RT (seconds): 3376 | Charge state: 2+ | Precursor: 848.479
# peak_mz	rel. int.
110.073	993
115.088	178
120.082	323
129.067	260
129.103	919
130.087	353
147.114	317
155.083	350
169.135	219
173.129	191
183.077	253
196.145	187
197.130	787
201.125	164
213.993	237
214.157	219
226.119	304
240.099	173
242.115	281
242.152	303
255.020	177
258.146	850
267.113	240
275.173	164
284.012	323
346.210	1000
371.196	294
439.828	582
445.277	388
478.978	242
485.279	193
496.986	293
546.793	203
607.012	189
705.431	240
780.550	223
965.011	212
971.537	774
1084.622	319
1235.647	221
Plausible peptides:
1. QIEQIIHEFLVAQK | 0.99
Modified residues: none
Molecular formula: C78H126N20O22
Calculated mass: 1694.9356 Da
Backbone bonds with an ion: 9 of 13
Source protein: Biorientation of chromosomes in cell division protein 1-like 2 (BOD1L2, Q8IYS8)
Precursor neutral mass: 1694.943 Da
Residues whose order the peaks leave open: Q1-I2, Q4-I5, H7-E8, F9-L10
Peak labels:
- 110.073: Imm-H
- 120.082: Imm-F
- 129.103: y1-H2O
- 130.087: y1-NH3
- 147.114: y1
- 214.157: a2
- 242.152: b2
- 258.146: y2-NH3
- 267.113: HE internal
- 275.173: y2
- 346.210: y3
- 371.196: b3
- 445.277: y4
- 705.431: y6
- 971.537: y8
- 1084.622: y9

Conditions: Organism(s): Homo sapiens. Fragmentation | HCD.